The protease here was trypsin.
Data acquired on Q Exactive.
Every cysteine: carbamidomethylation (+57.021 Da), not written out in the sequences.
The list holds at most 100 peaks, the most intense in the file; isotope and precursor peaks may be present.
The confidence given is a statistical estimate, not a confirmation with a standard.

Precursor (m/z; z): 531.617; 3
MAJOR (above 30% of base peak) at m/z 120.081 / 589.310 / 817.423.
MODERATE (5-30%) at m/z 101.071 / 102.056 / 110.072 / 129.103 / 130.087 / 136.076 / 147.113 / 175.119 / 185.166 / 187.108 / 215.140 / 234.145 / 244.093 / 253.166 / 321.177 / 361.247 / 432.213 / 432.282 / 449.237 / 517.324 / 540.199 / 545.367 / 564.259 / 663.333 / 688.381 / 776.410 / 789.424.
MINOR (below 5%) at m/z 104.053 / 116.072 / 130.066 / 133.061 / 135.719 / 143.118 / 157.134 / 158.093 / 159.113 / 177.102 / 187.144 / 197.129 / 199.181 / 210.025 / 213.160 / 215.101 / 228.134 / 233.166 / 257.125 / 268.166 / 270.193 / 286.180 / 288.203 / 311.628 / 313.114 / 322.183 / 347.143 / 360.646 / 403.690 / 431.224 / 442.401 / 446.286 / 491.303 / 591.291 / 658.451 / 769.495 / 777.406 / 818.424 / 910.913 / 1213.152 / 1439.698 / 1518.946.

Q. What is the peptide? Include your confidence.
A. {"LRGFDVELVDQSSK": "confident, 99%"}

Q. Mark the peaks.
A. Q immonium (101.071), E immonium (102.056), F immonium (120.081), y1-H2O (129.103), y1-NH3 (130.087), y1 (147.113), internal LV-CO (185.166), internal DV-CO (187.108), internal LV (213.160), internal DV (215.101), y2 (234.145), internal DQ (244.093), b2-NH3 (253.166), b2 (270.193), y3 (321.177), y3 isotope (322.183), y4-H2O (431.224), y4-NH3 (432.213), y4 (449.237), y5 (564.259), b5 (589.310), y6 (663.333), b6 (688.381), y7 (776.410), y7 isotope (777.406), a7 (789.424), b7 (817.423), b7 isotope (818.424)

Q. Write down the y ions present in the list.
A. y1, y2, y3, y4, y5, y6 and y7.

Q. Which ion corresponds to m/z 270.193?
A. Ion b2 is the peak at m/z 270.193: the first 2 residues (LR), charge 1+.

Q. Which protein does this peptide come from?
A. Small ribosomal subunit protein uS10 (rpsJ, A0AA87NUS0, Treponema medium), residues 10 to 23 (shared; other genes: 1).

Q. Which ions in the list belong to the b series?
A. b2, b5, b6 and b7.